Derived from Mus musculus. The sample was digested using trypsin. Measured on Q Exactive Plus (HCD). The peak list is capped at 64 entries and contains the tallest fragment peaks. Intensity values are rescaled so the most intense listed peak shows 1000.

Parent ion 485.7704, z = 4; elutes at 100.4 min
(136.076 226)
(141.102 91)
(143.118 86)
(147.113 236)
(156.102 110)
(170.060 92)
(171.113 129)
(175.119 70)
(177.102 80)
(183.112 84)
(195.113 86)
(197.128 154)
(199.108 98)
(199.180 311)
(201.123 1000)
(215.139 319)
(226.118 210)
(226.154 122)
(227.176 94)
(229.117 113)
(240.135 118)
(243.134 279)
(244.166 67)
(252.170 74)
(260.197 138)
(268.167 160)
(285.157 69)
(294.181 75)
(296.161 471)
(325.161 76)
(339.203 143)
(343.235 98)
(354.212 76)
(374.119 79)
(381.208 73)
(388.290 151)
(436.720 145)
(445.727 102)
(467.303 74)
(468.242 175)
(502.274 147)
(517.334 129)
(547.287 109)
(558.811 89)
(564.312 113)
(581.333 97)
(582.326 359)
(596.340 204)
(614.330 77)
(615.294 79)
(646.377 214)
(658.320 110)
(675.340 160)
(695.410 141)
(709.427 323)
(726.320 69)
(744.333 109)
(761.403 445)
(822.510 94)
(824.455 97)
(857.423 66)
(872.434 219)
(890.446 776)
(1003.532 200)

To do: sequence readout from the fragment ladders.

The neutral mass of the precursor (m/z 485.7704, 4+) is 1939.052 Da.

y series (read from the C-terminus; start 19.018, water plus a proton):
y1 147.113: +128.095 = K
y2 260.197: +113.084 = L/I
y3 388.290: +128.093 = K
y4 517.334: +129.044 = E
y5 646.377: +129.043 = E
y6 761.403: +115.026 = D
y7 890.446: +129.043 = E
y8 1003.532: +113.086 = L/I
The gap from the last y ion to the whole peptide (MH+) is 936.53, which corresponds to a stretch that the mass alone does not identify

Take a proton (1.007) as the start and read the b series from the N-terminus:
b2 229.117: +228.110 = a gap that could be D + L/I, or E + V, or M + P
b(n) 582.326: +353.209 = a stretch that the mass alone does not identify
b(n) 695.410: +113.084 = L/I
b(n) 824.455: +129.045 = E

b 824.455 plus y 1003.532 differs from the neutral mass plus two protons by 113.08 = L/I

From these steps alone: [228.110][353.209]LELLEDEEKLK. Any L could be I.

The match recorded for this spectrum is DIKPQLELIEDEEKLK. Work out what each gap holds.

228.110 = DI (calculated 228.111)
353.209 = KPQ (calculated 353.206)
Its calculated mass is 1939.051 Da, and the precursor gives 1939.052.

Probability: 99%
Peak annotations: 147.113 is y1, 199.180 is internal LI-CO, 201.123 is a2, 215.139 is internal LE-CO, 226.118 is internal PQ, 226.154 is internal KP, 227.176 is internal LI, 229.117 is b2, 243.134 is internal LE, 260.197 is y2, 339.203 is b3-H2O, 354.212 is internal KPQ, 374.119 is internal EDE, 381.208 is y6++, 388.290 is y3, 436.720 is y7-H2O++, 445.727 is y7++, 468.242 is internal PQLE, 502.274 is y8++, 517.334 is y4, 558.811 is y9++, 564.312 is b5-H2O, 581.333 is b10-H2O++, 582.326 is b5, 614.330 is y10-H2O++, 646.377 is y5, 695.410 is b6, 761.403 is y6, 824.455 is b7, 872.434 is y7-H2O, 890.446 is y7, 1003.532 is y8